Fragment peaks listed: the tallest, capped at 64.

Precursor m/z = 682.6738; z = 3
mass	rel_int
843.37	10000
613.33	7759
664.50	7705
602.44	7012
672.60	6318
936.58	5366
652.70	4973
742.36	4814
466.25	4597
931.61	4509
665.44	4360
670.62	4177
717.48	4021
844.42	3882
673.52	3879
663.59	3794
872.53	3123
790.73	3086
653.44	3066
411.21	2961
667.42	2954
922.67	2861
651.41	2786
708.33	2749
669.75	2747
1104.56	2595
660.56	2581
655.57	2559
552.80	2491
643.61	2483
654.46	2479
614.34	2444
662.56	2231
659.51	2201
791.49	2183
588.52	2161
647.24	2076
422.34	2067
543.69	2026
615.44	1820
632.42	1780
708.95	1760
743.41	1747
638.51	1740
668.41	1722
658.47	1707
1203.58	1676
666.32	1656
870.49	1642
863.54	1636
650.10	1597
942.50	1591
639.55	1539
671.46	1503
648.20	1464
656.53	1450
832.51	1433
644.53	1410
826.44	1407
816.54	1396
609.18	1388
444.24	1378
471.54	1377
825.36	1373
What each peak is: 422.34 is y6²⁺, 466.25 is y3, 552.80 is b10²⁺, 602.44 is b11²⁺, 613.33 is y4, 614.34 is y4 iso1, 652.70 is b12²⁺, 717.48 is b13²⁺, 742.36 is y5, 743.41 is y5 iso1, 790.73 is b14²⁺, 825.36 is y6-H2O, 826.44 is y6-NH3, 843.37 is y6, 844.42 is y6 iso1, 863.54 is b15-H2O²⁺, 870.49 is b8, 872.53 is b15²⁺, 931.61 is y15²⁺, 936.58 is b16²⁺, 942.50 is y7, 1104.56 is b10, 1203.58 is b11
Possible sequences: {"AIEEGKLESFVTEFYQR": 0.99}
Modified residues: none; Formula: C93H140N22O30; Theoretical neutral mass: 2045.0106 Da; Precursor mass error: -5.4 ppm; Share of listed intensity explained: 45%; Order not fixed by the main ion series: A1-I2, E3-E8, S9-F10

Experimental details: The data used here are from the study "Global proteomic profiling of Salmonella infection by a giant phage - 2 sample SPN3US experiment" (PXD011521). Enzyme used for proteolysis: trypsin. Spectrometer: LTQ Orbitrap Velos. MS2 resolution: low (0.5 m/z tolerance).